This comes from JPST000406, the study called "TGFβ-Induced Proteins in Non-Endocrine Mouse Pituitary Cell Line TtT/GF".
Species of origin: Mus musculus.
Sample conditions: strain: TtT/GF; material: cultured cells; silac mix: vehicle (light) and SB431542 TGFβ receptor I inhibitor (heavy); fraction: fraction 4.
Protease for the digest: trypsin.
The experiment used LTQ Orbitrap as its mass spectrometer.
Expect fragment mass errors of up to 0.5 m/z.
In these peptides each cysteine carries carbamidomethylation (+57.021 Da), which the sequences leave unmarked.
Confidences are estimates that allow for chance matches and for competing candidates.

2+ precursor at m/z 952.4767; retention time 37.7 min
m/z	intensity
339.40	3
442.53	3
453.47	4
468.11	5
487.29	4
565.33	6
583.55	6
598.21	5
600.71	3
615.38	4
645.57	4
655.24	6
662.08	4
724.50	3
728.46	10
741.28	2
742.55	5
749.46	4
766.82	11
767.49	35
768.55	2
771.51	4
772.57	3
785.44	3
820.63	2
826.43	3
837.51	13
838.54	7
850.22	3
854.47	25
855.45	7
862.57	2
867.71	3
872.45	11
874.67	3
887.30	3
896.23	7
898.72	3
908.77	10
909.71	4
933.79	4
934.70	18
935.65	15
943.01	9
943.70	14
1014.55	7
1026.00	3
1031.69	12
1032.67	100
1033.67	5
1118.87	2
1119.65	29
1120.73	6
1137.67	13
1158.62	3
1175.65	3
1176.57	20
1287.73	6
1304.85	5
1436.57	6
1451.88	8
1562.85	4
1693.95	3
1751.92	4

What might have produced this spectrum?
1. IPNQFQGSPPAPSDESVK(+6): 99%

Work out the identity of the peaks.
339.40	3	y3+
442.53	3	?
453.47	4	b4+
468.11	5	?
487.29	4	?
565.33	6	y5-H2O+
583.55	6	?
598.21	5	?
600.71	3	?
615.38	4	?
645.57	4	?
655.24	6	?
662.08	4	?
724.50	3	?
728.46	10	b6+
741.28	2	?
742.55	5	?
749.46	4	y7-H2O+
766.82	11	?
767.49	35	y7+
768.55	2	?
771.51	4	?
772.57	3	?
785.44	3	b7+
820.63	2	?
826.43	3	?
837.51	13	?
838.54	7	?
850.22	3	?
854.47	25	b8-H2O+
855.45	7	?
862.57	2	?
867.71	3	?
872.45	11	b8+
874.67	3	?
887.30	3	?
896.23	7	y17++
898.72	3	?
908.77	10	?
909.71	4	?
933.79	4	?
934.70	18	?
935.65	15	?
943.01	9	?
943.70	14	prec-H2O++
1014.55	7	y10-H2O+
1026.00	3	?
1031.69	12	?
1032.67	100	y10+
1033.67	5	y10+ 13C
1118.87	2	?
1119.65	29	y11+
1120.73	6	?
1137.67	13	b11+
1158.62	3	y12-H2O+
1175.65	3	?
1176.57	20	y12+
1287.73	6	y13-NH3+
1304.85	5	?
1436.57	6	?
1451.88	8	y14+
1562.85	4	y15-NH3+
1693.95	3	y16+
1751.92	4	b17+

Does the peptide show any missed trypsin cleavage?
None.

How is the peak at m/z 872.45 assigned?
Ion b8+ is the peak at m/z 872.45: the first 8 residues (IPNQFQGS), charge 1+.